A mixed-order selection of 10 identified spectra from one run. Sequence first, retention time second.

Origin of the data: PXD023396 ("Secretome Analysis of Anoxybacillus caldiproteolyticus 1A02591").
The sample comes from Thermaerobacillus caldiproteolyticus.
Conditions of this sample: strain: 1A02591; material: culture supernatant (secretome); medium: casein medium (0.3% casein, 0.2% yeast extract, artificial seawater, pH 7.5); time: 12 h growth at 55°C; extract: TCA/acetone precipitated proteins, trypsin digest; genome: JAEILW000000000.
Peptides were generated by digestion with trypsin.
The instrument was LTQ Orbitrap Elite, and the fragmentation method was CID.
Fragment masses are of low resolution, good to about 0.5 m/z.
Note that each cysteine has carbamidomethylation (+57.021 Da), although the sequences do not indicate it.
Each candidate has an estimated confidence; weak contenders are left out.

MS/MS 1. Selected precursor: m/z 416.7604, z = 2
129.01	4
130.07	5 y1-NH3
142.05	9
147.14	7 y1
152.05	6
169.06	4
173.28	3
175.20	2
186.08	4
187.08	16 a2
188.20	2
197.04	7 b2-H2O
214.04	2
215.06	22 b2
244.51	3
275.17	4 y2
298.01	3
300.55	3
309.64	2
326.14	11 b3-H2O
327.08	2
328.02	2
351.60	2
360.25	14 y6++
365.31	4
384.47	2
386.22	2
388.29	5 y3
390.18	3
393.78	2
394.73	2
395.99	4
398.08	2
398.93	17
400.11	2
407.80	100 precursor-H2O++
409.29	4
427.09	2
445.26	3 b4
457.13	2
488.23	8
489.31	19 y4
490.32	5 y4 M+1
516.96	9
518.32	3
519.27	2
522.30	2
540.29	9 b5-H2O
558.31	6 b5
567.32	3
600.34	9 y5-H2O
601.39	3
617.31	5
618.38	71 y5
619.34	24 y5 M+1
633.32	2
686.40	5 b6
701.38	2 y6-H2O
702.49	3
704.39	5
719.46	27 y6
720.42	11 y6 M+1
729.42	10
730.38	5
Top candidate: LTETLKK (99%)
Eluted at 21.0 min

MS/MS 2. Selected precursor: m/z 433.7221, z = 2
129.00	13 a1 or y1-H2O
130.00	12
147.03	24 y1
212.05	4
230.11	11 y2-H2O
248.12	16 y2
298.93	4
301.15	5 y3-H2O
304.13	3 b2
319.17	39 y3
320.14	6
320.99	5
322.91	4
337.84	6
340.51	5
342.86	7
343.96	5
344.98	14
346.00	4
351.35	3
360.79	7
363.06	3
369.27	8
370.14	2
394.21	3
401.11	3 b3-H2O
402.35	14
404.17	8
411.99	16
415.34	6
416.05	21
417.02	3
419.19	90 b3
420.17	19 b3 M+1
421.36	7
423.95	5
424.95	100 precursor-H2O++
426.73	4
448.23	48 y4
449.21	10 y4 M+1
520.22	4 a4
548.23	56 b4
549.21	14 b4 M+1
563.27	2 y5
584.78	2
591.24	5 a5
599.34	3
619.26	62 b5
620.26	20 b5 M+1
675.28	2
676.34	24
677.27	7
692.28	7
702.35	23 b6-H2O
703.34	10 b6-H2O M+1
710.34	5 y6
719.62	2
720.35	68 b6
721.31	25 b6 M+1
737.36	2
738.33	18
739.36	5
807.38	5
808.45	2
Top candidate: RFDEATK (99%)
Eluted at 17.9 min

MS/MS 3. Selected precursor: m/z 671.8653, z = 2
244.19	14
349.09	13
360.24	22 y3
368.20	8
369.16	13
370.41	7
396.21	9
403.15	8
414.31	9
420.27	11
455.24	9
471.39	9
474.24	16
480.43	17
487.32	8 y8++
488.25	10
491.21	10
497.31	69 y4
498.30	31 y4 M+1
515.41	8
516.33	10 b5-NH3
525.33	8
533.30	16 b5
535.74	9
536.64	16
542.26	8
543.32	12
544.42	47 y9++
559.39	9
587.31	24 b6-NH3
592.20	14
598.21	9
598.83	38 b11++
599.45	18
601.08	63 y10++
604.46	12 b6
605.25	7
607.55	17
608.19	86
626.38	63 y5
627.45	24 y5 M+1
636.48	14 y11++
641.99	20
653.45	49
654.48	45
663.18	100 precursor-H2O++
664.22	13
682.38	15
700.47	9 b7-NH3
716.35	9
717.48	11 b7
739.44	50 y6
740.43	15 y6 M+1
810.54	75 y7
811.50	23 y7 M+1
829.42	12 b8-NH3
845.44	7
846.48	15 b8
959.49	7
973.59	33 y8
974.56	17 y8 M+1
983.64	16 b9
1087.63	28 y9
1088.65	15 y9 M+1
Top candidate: AAINYAIEHGRK (99%)
Eluted at 30.7 min

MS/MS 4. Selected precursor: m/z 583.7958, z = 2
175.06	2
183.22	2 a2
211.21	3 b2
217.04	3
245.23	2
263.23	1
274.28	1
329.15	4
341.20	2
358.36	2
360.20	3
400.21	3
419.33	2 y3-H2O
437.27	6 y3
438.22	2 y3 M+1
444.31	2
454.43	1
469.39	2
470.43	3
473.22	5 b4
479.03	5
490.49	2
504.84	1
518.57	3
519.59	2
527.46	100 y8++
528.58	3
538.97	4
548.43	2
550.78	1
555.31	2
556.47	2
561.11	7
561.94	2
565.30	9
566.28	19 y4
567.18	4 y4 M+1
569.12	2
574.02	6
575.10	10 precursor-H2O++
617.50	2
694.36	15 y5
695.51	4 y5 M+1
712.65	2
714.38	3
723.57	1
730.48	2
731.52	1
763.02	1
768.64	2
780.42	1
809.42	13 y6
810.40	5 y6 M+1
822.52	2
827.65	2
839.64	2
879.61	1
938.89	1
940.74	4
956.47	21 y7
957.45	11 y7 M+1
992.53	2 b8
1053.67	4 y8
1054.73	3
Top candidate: LPFDQEYVR (99%)
Eluted at 71.3 min

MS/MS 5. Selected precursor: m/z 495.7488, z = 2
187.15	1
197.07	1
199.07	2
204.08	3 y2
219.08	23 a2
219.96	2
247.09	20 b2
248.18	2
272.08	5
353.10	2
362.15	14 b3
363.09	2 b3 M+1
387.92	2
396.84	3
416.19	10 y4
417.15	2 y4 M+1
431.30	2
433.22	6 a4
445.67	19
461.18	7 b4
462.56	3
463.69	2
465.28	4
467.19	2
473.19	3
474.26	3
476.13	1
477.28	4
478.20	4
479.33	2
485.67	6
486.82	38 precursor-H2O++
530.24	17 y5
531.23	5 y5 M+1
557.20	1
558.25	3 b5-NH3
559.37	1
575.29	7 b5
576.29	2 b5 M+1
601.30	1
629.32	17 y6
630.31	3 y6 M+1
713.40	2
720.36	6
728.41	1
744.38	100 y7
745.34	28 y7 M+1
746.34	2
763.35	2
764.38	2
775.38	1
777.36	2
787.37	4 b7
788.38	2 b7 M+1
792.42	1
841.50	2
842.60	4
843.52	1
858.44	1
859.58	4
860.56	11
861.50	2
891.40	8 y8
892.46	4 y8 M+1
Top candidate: VFDVNPDGK (99%)
Eluted at 48.1 min

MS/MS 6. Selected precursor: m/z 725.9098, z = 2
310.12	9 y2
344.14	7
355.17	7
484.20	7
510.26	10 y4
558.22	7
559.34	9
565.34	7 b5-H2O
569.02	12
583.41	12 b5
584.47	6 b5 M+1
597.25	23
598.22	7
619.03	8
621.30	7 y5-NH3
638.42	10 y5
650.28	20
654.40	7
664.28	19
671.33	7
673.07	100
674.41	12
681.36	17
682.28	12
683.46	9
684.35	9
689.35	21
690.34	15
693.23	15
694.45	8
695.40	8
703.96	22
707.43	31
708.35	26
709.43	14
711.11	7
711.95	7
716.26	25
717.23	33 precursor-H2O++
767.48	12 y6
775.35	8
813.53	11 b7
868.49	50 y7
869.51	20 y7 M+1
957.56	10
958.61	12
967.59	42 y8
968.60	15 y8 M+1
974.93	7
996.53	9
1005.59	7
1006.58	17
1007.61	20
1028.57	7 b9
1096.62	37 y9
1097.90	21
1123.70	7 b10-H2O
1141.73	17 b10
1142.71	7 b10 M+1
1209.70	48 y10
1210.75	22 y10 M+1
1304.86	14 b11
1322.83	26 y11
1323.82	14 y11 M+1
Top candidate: KLLEVTEQSLYK (99%)
Eluted at 64.1 min

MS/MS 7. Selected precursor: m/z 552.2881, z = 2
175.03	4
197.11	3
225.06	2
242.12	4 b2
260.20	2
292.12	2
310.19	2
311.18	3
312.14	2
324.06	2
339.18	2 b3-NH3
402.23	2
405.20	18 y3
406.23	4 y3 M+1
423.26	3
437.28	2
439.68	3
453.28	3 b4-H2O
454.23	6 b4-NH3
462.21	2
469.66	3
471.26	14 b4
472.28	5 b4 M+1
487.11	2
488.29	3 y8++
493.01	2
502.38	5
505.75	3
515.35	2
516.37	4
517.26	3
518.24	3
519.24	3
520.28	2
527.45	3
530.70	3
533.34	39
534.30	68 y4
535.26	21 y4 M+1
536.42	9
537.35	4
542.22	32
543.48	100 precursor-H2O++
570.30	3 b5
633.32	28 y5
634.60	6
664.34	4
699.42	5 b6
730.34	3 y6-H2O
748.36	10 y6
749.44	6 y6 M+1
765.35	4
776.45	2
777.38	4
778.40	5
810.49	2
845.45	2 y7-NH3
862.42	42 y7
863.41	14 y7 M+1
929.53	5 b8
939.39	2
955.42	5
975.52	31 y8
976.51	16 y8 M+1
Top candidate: KLNDVETER (99%)
Eluted at 21.4 min

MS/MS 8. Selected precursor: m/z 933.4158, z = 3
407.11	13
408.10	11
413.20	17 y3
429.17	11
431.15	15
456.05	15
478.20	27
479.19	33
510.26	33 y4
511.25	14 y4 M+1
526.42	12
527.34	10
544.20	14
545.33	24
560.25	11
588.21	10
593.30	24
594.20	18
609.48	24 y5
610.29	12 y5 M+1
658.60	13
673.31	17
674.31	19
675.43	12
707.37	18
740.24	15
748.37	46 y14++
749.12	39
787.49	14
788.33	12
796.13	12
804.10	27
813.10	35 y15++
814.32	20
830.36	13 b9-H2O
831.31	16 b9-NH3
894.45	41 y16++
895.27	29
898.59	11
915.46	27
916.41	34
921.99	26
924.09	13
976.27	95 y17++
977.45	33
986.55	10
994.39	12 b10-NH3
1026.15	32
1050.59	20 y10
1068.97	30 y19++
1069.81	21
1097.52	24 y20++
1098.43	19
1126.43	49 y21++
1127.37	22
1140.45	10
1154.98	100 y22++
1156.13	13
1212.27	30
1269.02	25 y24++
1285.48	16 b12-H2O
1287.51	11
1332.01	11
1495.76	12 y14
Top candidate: FDNNGGGSVYYEPNSFGGPTEVPEHK (99%)
Eluted at 69.6 min

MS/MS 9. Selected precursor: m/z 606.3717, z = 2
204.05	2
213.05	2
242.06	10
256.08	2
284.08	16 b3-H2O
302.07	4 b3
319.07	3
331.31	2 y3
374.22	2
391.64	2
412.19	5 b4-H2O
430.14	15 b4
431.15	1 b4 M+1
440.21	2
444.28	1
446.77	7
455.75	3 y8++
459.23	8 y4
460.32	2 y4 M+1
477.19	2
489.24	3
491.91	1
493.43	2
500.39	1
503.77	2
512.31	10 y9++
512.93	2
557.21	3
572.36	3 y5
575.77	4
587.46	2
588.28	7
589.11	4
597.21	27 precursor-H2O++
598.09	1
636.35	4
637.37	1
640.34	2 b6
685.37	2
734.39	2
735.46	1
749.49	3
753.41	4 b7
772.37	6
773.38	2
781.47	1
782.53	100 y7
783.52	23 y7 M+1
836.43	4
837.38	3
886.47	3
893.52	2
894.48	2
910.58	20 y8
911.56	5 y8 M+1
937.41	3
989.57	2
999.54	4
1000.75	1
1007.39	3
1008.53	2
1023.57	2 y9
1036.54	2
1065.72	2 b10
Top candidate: STIQPIIQLAK (99%)
Eluted at 82.6 min

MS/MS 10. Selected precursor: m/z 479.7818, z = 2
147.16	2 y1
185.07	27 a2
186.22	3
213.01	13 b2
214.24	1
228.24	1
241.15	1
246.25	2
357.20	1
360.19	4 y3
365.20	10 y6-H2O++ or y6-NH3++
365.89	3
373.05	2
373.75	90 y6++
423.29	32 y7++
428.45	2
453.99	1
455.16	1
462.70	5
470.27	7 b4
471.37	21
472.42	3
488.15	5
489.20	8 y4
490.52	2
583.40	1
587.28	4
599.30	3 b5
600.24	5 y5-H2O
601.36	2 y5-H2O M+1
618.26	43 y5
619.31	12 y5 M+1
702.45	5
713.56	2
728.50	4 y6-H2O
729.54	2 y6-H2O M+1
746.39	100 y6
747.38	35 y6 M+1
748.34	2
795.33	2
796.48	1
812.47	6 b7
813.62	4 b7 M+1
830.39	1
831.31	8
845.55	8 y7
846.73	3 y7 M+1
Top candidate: IVKEENVK (99%)
Eluted at 17.7 min